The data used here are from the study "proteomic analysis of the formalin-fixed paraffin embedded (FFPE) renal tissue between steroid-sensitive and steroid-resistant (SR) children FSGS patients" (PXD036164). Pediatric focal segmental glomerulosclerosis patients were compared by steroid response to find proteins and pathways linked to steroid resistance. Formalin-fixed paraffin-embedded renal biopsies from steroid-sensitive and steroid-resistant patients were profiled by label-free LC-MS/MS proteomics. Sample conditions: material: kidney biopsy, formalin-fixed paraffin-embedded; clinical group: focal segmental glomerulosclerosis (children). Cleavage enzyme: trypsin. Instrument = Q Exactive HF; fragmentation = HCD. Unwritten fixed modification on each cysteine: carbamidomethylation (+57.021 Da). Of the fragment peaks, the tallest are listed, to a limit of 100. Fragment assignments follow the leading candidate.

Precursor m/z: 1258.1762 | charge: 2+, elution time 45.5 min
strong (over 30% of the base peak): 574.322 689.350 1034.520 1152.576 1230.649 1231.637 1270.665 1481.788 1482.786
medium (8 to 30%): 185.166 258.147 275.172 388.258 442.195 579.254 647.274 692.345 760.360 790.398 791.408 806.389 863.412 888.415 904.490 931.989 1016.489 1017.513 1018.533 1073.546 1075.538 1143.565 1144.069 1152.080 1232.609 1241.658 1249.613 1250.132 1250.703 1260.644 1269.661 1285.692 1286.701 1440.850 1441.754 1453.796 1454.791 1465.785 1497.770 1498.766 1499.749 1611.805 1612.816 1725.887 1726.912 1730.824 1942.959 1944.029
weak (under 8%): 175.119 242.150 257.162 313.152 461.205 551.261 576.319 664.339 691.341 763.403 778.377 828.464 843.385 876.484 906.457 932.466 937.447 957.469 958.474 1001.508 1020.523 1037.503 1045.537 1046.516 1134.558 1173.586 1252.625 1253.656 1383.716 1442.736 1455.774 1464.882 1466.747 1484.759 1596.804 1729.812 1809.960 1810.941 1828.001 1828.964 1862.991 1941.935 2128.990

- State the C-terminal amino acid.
  K (lysine).

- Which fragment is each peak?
  185.166 a2 | 257.162 y2-H2O | 258.147 y2-NH3 | 275.172 y2 | 313.152 internal PSQ | 388.258 y3 | 442.195 internal PSQE | 461.205 internal PFTN[+0.9840] | 574.322 y5 | 579.254 internal PSQEH | 647.274 internal PFTN[+0.9840]GE | 689.350 y6 | 790.398 y7 | 791.408 b7 | 904.490 b8 | 1001.508 b9-NH3 | 1018.533 b9 | 1034.520 y9 | 1143.565 y21-NH3^2 | 1144.069 y21-NH3^2 M+1 | 1152.080 y21^2 | 1230.649 y11 | 1285.692 b12 | 1286.701 b12 M+1 | 1809.960 b17-NH3

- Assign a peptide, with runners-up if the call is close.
  VIPSQEHLNGPLPVPFTN[+0.9840]GEIQK
Estimated confidence: almost certain, 99%

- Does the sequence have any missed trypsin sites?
  No missed sites.